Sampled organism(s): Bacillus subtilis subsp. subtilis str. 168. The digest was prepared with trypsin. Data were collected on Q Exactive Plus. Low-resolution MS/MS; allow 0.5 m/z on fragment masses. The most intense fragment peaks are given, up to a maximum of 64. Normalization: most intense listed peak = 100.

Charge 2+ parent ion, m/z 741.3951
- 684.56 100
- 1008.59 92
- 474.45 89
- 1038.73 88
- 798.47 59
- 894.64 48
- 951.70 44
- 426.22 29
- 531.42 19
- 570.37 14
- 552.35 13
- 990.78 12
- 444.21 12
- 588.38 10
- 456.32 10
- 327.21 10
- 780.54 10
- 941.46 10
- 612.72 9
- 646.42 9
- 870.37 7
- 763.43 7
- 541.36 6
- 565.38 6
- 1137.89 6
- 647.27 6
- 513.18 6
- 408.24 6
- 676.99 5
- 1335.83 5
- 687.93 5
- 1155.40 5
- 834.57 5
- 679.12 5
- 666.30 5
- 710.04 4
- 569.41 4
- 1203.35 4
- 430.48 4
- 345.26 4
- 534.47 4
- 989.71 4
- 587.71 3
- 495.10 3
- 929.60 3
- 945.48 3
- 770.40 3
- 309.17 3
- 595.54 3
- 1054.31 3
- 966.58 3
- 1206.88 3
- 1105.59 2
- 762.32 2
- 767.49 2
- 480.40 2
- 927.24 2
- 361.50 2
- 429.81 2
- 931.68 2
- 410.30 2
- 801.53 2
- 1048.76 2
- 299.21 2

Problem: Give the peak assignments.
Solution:
- b4-H2O, 327.21
- b4, 345.26
- b5-H2O, 426.22
- b5, 444.21
- y4-H2O, 456.32
- y4, 474.45
- b6, 531.42
- b7-H2O, 570.37
- b7, 588.38
- y14++, 676.99
- y6, 684.56
- b9-H2O or y7-NH3, 780.54
- b9, 798.47
- y8, 894.64
- y9, 951.70
- b11-H2O, 990.78
- b11, 1008.59
- y10, 1038.73
- b12, 1105.59
- y11, 1137.89

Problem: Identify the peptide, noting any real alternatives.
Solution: [+42.0106]-SGASVSGPIPLPTEK
Confidence in the match: high, 90%

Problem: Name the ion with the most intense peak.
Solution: Peak at m/z 684.56, assigned y6: the last 6 residues (PLPTEK), charge 1+.

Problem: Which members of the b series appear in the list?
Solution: b4, b5, b6, b7, b9, b11 and b12.